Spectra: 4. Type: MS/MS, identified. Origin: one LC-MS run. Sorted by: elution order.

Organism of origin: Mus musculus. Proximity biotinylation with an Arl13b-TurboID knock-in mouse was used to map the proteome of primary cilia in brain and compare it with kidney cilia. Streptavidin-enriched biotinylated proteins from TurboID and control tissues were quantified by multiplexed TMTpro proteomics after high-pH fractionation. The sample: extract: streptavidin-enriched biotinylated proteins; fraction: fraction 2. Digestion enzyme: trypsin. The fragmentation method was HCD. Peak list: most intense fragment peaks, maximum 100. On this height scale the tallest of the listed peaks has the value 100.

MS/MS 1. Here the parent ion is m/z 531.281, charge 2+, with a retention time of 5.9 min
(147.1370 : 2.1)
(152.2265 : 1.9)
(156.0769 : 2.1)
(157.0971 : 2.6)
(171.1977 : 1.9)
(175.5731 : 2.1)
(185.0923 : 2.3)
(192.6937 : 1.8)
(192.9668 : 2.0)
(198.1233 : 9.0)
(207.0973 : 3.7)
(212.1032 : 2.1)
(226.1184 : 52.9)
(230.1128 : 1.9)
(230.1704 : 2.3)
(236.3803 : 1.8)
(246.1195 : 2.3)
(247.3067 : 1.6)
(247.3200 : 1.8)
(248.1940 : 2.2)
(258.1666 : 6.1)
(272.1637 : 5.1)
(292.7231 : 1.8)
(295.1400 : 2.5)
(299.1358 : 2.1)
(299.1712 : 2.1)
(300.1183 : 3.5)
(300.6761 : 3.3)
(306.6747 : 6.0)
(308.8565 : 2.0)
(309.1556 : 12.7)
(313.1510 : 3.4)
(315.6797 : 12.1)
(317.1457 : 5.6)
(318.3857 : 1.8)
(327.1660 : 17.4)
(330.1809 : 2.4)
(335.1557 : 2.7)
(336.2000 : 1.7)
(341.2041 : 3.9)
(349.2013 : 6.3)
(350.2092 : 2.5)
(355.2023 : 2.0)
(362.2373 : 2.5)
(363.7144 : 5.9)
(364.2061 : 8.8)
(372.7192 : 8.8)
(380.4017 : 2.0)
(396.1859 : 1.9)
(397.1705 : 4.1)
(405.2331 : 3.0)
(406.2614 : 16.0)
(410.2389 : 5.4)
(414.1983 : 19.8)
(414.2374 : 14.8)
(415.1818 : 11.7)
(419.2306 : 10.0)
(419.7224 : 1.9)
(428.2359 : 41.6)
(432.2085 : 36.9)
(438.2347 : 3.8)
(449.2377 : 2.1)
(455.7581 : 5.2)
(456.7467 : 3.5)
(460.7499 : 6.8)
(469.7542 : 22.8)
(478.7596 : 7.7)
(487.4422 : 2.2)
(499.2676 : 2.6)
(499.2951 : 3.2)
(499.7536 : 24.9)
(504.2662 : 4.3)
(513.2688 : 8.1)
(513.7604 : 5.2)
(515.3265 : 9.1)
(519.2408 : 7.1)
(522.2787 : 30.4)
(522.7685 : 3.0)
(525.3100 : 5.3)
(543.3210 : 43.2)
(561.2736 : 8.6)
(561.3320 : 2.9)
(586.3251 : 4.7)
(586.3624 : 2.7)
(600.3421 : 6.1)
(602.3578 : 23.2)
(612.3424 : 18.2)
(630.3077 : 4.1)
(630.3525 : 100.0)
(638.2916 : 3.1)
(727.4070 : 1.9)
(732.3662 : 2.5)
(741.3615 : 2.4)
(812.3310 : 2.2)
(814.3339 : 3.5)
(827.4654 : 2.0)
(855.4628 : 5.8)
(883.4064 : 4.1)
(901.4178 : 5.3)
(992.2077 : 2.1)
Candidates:
* [TMTpro]-THSPQTS (prob. 99%)
Formula: C38[13C]7H73N11[15N]2O16 | Matched intensity: 68% | Backbone bonds with an ion: 6 of 6 | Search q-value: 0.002 | Protein match: Alanine--tRNA ligase, cytoplasmic (Aars1, Q8BGQ7) | Location: 880-886 | Specificity: one end was not made by the enzyme
Labelled peaks: {"y2+": 207.0973, "y3+": 335.1557, "y4+": 432.2085, "y5+": 519.2408, "b1+": 406.2614, "b2+": 543.3210, "b3+": 630.3525, "b4+": 727.4070, "b4++": 364.2061, "b5+": 855.4628, "b5++": 428.2359, "b6++": 478.7596, "y3-H2O+": 317.1457, "y4-H2O+": 414.1983, "y4-NH3+": 415.1818, "y6-H2O+": 638.2916, "b2-H2O+": 525.3100, "b3-H2O+": 612.3424, "b4-H2O++": 355.2023, "b5-H2O++": 419.2306, "b5-NH3++": 419.7224, "b6-H2O++": 469.7542, "a2+": 515.3265, "a3+": 602.3578, "a5+": 827.4654, "precursor-H2O++": 522.2787, "precursor-NH3++": 522.7685, "SP-CO internal": 157.0971, "SP internal": 185.0923, "PQ-CO internal": 198.1233, "QT-H2O internal": 212.1032, "PQ internal": 226.1184, "QT internal": 230.1128, "SPQ-H2O internal": 295.1400, "PQT-H2O internal": 309.1556, "SPQ internal": 313.1510, "PQT internal": 327.1660}

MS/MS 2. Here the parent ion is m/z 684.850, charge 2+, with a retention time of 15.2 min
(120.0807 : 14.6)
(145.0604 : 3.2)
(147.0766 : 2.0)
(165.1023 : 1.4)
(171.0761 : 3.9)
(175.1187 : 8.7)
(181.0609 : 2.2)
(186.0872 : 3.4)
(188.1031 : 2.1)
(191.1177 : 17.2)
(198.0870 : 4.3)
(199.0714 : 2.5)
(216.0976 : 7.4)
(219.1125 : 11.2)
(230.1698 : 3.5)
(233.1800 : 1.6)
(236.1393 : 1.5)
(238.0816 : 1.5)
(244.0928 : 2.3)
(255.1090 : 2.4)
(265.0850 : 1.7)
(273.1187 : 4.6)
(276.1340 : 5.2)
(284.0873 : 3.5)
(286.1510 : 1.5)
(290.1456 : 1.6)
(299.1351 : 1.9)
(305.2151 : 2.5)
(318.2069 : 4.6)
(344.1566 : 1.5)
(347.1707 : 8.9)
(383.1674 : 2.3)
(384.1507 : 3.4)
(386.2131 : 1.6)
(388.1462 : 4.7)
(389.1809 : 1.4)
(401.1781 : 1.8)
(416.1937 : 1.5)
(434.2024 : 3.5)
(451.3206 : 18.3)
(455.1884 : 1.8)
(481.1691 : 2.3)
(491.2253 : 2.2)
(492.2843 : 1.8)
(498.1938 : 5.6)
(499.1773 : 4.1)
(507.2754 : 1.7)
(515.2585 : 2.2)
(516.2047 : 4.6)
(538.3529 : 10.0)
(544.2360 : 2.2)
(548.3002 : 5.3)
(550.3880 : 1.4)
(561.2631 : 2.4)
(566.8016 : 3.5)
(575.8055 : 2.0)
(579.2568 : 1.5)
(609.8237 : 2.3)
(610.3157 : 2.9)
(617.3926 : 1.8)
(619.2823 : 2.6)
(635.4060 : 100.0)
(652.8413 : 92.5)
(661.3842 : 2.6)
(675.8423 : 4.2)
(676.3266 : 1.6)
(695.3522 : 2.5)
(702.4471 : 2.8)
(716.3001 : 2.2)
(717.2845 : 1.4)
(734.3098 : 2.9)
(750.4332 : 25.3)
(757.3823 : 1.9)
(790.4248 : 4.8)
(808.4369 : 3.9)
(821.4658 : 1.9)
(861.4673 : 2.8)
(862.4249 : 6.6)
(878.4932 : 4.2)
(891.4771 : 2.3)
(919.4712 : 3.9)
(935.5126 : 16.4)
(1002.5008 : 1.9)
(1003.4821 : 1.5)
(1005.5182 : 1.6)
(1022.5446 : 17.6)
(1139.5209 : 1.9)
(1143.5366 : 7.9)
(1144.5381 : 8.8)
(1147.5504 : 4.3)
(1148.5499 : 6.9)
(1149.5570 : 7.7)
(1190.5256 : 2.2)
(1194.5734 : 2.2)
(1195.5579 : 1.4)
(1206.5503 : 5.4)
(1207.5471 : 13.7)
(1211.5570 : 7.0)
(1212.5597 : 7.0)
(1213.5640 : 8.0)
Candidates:
* AFQSGQDPSK[TMTpro] (prob. 90%)
Formula: C53[13C]7H94N14[15N]2O20 | Matched intensity: 50% | Backbone bonds with an ion: 8 of 9 | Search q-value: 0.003 | Protein match: Ankyrin-2 (Ank2, Q8C8R3) | Location: 1956-1965
Labelled peaks: {"y1+": 451.3206, "y2+": 538.3529, "y3+": 635.4060, "y4+": 750.4332, "y5+": 878.4932, "y6+": 935.5126, "y7+": 1022.5446, "y8++": 575.8055, "b2+": 219.1125, "b3+": 347.1707, "b4+": 434.2024, "b5+": 491.2253, "b6+": 619.2823, "b7+": 734.3098, "y3-H2O+": 617.3926, "y5-NH3+": 861.4673, "y7-NH3+": 1005.5182, "y8-H2O++": 566.8016, "b4-H2O+": 416.1937, "b7-H2O+": 716.3001, "b7-NH3+": 717.2845, "a2+": 191.1177, "SG internal": 145.0604, "GQ internal": 186.0872, "QS-CO internal": 188.1031, "QS-H2O internal": 198.0870, "QS internal": 216.0976, "QD internal": 244.0928, "QSG-H2O internal": 255.1090, "QSG internal": 273.1187, "FQ internal": 276.1340, "SGQD internal": 388.1462, "QSGQ internal": 401.1781, "imm. F": 120.0807, "whole tag": 305.2151}

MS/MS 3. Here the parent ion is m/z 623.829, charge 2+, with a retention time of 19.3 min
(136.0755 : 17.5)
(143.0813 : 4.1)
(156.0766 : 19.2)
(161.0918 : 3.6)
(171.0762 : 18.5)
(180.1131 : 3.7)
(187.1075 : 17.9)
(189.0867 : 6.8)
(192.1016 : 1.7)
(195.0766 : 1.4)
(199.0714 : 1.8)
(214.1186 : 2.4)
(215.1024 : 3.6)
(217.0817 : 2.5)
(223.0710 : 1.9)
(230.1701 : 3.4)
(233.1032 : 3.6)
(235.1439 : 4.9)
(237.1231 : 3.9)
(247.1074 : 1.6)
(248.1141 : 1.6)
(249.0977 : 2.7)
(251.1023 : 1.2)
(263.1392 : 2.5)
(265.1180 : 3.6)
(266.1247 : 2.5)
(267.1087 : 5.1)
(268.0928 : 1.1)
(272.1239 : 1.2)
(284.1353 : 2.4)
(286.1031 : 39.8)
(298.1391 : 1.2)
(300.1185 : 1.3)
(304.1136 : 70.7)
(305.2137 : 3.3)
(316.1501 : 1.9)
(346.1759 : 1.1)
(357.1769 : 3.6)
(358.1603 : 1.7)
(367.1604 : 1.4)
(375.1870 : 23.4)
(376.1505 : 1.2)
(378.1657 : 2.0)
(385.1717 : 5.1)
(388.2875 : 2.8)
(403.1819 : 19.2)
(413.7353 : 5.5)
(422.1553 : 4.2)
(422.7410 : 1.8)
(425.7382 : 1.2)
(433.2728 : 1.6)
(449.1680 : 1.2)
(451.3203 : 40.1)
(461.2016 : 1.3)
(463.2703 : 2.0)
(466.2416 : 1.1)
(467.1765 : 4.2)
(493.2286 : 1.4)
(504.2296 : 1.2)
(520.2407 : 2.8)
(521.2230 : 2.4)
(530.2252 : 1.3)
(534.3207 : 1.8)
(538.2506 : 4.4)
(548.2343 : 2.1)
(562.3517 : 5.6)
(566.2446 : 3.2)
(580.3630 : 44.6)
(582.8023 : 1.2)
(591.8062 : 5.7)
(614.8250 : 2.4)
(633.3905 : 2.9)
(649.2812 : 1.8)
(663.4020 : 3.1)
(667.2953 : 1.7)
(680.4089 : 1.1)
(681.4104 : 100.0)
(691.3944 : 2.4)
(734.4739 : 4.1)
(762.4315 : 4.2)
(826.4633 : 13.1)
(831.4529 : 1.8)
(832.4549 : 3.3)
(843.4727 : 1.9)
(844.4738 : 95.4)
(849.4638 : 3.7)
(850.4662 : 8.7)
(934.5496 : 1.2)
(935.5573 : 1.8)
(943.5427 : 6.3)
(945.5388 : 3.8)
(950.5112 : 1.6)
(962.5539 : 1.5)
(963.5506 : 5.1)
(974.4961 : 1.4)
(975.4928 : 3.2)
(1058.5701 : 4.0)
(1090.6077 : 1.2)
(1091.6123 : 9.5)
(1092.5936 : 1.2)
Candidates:
* STDVYTEK[TMTpro] (prob. 99%)
Formula: C48[13C]7H88N10[15N]2O20 | Matched intensity: 78% | Backbone bonds with an ion: 6 of 7 | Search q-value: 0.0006 | Protein match: Syndecan-2 (Sdc2, P43407) | Location: 128-135
Labelled peaks: {"y1+": 451.3203, "y2+": 580.3630, "y3+": 681.4104, "y4+": 844.4738, "y4++": 422.7410, "y5+": 943.5427, "y6+": 1058.5701, "b2+": 189.0867, "b3+": 304.1136, "b4+": 403.1819, "b5+": 566.2446, "b6+": 667.2953, "y2-H2O+": 562.3517, "y3-H2O+": 663.4020, "y4-H2O+": 826.4633, "y4-H2O++": 413.7353, "y5-H2O++": 463.2703, "b2-H2O+": 171.0762, "b3-H2O+": 286.1031, "b4-H2O+": 385.1717, "b5-H2O+": 548.2343, "b6-H2O+": 649.2812, "a2+": 161.0918, "a4+": 375.1870, "a5+": 538.2506, "precursor-H2O++": 614.8250, "DV-CO internal": 187.1075, "TD-H2O internal": 199.0714, "DV internal": 215.1024, "TD internal": 217.0817, "VY-CO internal": 235.1439, "YT-CO internal": 237.1231, "YT-H2O internal": 247.1074, "VY internal": 263.1392, "YT internal": 265.1180, "TDV-H2O internal": 298.1391, "TDV internal": 316.1501, "DVY internal": 378.1657, "VYTE internal": 493.2286, "imm. Y": 136.0755, "whole tag": 305.2137}

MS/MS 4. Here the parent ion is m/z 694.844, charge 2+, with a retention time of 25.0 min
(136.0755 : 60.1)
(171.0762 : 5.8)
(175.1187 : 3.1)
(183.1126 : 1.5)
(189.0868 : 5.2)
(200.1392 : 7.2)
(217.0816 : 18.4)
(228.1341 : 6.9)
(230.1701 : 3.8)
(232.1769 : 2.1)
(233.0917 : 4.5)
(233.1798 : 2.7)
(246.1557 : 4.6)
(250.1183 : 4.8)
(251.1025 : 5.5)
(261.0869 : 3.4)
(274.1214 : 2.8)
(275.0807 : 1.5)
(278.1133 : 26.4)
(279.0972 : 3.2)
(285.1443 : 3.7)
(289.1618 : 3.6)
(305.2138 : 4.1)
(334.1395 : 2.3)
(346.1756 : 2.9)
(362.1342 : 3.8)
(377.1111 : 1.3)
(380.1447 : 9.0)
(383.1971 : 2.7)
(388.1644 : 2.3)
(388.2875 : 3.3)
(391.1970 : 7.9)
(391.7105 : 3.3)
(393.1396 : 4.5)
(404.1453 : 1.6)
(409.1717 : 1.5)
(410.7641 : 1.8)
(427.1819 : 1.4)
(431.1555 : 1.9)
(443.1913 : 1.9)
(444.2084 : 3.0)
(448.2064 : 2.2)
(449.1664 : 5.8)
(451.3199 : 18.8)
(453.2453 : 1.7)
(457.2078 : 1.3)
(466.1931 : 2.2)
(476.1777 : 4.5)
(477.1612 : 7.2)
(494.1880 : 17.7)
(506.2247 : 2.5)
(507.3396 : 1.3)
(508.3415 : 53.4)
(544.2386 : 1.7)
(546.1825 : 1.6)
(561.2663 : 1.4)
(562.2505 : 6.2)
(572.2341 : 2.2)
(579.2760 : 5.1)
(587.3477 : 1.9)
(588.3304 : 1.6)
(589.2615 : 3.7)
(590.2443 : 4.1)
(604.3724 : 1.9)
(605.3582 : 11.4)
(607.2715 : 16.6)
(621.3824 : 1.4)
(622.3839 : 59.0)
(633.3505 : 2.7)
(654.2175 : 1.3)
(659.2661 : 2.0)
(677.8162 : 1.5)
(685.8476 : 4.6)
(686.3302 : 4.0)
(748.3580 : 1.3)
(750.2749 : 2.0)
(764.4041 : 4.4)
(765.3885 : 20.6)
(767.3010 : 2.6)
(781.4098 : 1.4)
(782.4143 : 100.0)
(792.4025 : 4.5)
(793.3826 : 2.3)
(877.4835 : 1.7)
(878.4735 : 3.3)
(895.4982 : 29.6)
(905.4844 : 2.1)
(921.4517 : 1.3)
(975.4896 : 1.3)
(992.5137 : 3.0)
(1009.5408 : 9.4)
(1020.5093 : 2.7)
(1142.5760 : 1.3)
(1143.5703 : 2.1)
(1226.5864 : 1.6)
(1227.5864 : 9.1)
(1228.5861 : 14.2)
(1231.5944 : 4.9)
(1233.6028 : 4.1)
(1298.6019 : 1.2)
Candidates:
* TDYNLC[Carbamidomethyl]NGK[TMTpro] (prob. 99%)
Formula: C52[13C]7H94N14[15N]2O20S | Matched intensity: 78% | Backbone bonds with an ion: 7 of 8 | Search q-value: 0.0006 | Protein match: Calcium-dependent secretion activator 1 (Cadps, Q80TJ1) | Location: 962-970
Labelled peaks: {"y1+": 451.3199, "y2+": 508.3415, "y3+": 622.3839, "y4+": 782.4143, "y4++": 391.7105, "y5+": 895.4982, "y6+": 1009.5408, "b2+": 217.0816, "b3+": 380.1447, "b4+": 494.1880, "b5+": 607.2715, "b6+": 767.3010, "y3-H2O+": 604.3724, "y3-NH3+": 605.3582, "y4-H2O+": 764.4041, "y4-NH3+": 765.3885, "y4-NH3++": 383.1971, "y5-NH3+": 878.4735, "y6-NH3+": 992.5137, "b3-H2O+": 362.1342, "b4-H2O+": 476.1777, "b4-NH3+": 477.1612, "b5-H2O+": 589.2615, "b5-NH3+": 590.2443, "b6-NH3+": 750.2749, "a2+": 189.0868, "a4+": 466.1931, "a5+": 579.2760, "precursor-NH3++": 686.3302, "NL-CO internal": 200.1392, "NL internal": 228.1341, "YN-CO internal": 250.1183, "DY-CO internal": 251.1025, "LC[Carbamidomethyl] internal": 274.1214, "C[Carbamidomethyl]N internal": 275.0807, "YN internal": 278.1133, "DY internal": 279.0972, "NLC[Carbamidomethyl] internal": 388.1644, "YNL internal": 391.1970, "DYN internal": 393.1396, "DYNL internal": 506.2247, "imm. Y": 136.0755, "whole tag": 305.2138}